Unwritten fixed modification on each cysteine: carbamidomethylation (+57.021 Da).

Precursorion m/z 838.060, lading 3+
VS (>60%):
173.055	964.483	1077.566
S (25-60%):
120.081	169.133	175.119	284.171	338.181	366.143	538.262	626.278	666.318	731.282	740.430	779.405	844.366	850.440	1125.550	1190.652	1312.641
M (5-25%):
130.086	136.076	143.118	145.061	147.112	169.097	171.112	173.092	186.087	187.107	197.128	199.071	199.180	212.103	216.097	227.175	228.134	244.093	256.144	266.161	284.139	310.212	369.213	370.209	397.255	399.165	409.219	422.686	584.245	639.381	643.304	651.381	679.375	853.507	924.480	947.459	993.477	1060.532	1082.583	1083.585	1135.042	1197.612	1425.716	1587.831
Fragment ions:
y1-NH3: 130.09
a2: 145.06
y1: 147.11
b2: 173.06
a3: 216.10
b3: 244.09
y2-H2O: 266.16
y2: 284.17
y3: 397.26
internal PWD: 399.17
internal PWDAN: 584.25
y5: 639.38
internal PWDANM(ox): 731.28
y6: 740.43
y7: 853.51
y18^2: 993.48
y10: 1082.58
y10+i: 1083.59
y20^2: 1135.04
y11: 1197.61
y12: 1312.64
y13: 1425.72
Rank 1: DGAPWDANM(ox)ILDDGGDLTELLHK
Match probability: 99%
Modified residues: oxidation on M9
Calculated mass: 2511.1588 Da
Share of listed intensity explained: 31%
Backbone bonds with an ion: 13 of 22
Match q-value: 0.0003
Measured neutral mass: 2511.158 Da

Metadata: The digest was prepared with trypsin. What were the spectra measured on? Q Exactive HF.